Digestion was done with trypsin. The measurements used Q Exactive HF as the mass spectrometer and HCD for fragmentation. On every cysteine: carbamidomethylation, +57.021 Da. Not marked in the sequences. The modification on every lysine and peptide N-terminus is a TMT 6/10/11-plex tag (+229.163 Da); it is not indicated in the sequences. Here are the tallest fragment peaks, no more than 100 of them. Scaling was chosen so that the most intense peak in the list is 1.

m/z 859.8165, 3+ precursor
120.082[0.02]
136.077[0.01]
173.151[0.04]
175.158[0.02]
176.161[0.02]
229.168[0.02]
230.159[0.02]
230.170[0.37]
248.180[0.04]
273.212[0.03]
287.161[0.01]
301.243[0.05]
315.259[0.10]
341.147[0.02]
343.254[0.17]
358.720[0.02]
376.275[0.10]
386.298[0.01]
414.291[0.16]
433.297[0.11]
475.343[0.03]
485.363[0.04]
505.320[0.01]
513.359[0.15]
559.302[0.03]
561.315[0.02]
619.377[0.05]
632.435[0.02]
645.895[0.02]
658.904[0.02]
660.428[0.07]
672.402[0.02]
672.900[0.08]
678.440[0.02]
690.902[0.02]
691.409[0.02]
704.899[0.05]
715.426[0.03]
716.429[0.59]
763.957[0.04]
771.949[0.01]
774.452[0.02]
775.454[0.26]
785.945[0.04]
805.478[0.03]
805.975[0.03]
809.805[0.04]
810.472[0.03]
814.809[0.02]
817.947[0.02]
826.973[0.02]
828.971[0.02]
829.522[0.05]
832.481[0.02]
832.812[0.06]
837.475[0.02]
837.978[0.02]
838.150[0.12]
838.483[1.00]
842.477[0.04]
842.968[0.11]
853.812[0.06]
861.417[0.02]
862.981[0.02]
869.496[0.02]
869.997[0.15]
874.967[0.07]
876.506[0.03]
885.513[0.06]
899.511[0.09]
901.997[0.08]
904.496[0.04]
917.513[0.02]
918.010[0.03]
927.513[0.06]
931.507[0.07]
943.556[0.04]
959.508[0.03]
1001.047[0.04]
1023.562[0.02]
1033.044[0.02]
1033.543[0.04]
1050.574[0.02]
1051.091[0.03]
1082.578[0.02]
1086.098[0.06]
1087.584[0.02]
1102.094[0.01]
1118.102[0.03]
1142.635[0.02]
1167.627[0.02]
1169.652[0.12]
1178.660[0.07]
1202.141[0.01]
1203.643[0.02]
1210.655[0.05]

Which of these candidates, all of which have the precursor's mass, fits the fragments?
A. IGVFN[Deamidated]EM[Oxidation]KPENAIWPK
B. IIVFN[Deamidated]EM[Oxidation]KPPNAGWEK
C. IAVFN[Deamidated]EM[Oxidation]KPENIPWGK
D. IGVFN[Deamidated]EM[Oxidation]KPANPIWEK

C, namely IAVFN[Deamidated]EM[Oxidation]KPENIPWGK.

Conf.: almost certain
Annotated peaks: 376.275 = y1, 433.297 = y2, 619.377 = y3, 716.429 = y4, 358.720 = y4(2+), 943.556 = y6, 1169.652 = y8, 763.957 = y9(2+), 837.475 = y10(2+), 901.997 = y11(2+), 959.508 = y12(2+), 1033.044 = y13(2+), 1082.578 = y14(2+), 1118.102 = y15(2+), 343.254 = b1, 414.291 = b2, 513.359 = b3, 660.428 = b4, 775.454 = b5, 904.496 = b6, 704.899 = b8(2+), 817.947 = b10(2+), 874.967 = b11(2+), 931.507 = b12(2+), 805.478 = y10-CH4SO(2+), 869.997 = y11-CH4SO(2+), 927.513 = y12-CH4SO(2+), 1001.047 = y13-CH4SO(2+), 1050.574 = y14-CH4SO(2+), 1086.098 = y15-CH4SO(2+), 315.259 = a1, 386.298 = a2, 485.363 = a3, 632.435 = a4, 876.506 = a6, 838.483 = precursor-CH4SO(3+), 853.812 = precursor-H2O(3+), 341.147 = internal PEN, 120.082 = Imm-F, 230.170 = cleaved tag, 805.975 = y10-CH4SO(2+) iso1, 837.978 = y10(2+) iso1, 1033.543 = y13(2+) iso1